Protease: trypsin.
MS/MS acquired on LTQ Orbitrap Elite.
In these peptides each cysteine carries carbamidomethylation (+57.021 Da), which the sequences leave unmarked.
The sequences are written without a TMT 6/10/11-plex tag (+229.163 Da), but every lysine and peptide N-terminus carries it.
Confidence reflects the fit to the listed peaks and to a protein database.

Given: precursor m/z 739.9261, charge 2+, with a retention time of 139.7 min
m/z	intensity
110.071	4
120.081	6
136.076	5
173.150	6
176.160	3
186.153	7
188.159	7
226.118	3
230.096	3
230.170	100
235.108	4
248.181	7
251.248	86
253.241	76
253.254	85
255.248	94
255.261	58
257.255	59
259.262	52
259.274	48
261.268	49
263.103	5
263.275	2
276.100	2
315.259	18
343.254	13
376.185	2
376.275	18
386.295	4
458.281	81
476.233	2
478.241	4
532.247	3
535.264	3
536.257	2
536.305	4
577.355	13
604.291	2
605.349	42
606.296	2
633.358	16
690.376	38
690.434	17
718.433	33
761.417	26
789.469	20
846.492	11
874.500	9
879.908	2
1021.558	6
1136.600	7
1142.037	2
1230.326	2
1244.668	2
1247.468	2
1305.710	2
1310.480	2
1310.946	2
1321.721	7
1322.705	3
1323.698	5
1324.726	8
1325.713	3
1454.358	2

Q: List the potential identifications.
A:
* LDFLAGPCK (0.99)

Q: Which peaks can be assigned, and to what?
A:
| m/z | ion |
|---|---|
| 120.081 | Imm-F |
| 226.118 | internal AGP |
| 230.170 | cleaved tag |
| 315.259 | a1 |
| 343.254 | b1 |
| 376.185 | internal DFL |
| 376.275 | y1 |
| 458.281 | b2 |
| 536.305 | y2 |
| 577.355 | a3 |
| 605.349 | b3 |
| 633.358 | y3 |
| 690.376 | y4 |
| 690.434 | a4 |
| 718.433 | b4 |
| 761.417 | y5 |
| 789.469 | b5 |
| 846.492 | b6 |
| 874.500 | y6 |
| 1136.600 | y8 |

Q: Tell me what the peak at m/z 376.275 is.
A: The peak at m/z 376.275 is the ion y1, which here means the last residue (K), charge 1+.